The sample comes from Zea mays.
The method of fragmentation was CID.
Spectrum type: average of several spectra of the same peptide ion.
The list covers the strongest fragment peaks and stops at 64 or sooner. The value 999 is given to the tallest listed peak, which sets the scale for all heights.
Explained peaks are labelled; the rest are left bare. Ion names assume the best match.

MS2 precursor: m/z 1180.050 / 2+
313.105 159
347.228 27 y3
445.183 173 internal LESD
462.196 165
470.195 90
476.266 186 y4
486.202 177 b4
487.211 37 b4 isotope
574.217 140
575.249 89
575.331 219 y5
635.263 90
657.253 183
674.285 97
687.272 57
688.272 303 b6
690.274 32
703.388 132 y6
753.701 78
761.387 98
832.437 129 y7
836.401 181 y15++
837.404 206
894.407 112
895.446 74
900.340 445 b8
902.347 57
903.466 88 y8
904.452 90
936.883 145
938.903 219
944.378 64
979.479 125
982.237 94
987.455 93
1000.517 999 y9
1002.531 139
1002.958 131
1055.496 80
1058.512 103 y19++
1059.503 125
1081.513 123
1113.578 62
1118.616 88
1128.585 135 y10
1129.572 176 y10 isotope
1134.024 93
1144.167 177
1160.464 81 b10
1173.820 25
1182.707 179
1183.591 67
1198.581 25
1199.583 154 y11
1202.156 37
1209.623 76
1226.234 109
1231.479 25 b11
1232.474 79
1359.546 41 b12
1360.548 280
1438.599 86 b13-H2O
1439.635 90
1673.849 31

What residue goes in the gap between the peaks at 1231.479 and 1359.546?
The step is 128.067; glutamine (Q) has residue mass 128.059 and matches it.

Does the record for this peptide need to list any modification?
Nope.

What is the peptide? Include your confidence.
NELESDPDPYAQPAEQVELSK (confidence 99%)